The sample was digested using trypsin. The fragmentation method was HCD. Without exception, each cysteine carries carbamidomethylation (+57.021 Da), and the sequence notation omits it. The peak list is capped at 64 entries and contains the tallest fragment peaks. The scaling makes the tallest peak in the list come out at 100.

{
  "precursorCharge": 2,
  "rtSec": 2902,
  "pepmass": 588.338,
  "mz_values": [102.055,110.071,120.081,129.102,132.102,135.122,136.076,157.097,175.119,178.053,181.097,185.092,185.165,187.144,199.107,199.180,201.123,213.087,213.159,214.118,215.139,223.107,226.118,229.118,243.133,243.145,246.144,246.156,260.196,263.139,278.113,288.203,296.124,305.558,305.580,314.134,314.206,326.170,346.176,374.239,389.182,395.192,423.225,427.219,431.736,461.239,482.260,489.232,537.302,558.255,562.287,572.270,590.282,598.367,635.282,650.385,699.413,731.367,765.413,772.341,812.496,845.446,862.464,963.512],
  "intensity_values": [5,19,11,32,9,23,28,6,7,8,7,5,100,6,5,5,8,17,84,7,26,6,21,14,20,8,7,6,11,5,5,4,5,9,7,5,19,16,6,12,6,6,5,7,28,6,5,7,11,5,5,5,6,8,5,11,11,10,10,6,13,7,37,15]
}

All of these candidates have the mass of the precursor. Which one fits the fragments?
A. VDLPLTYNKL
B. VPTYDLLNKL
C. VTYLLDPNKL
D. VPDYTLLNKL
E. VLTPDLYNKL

Choice E, VLTPDLYNKL.

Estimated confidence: confident, 99%
Matched peaks: y1 = 132.10, Imm-Y = 136.08, TP-H2O internal = 181.10, PD-CO internal = 185.09, a2 = 185.17, LT-CO internal = 187.14, TP internal = 199.11, DL-CO internal = 201.12, PD internal = 213.09, b2 = 213.16, LT internal = 215.14, DL internal = 229.12, NK internal = 243.15, y2 = 260.20, YN internal = 278.11, TPD-H2O internal = 296.12, TPD internal = 314.13, b3 = 314.21, PDL internal = 326.17, y3 = 374.24, y7-NH3++ = 423.23, LTPD internal = 427.22, y7++ = 431.74, y8++ = 482.26, PDLY internal = 489.23, y4 = 537.30, y5 = 650.39, PDLYNK internal = 731.37, y6 = 765.41, y7-NH3 = 845.45, y7 = 862.46, y8 = 963.51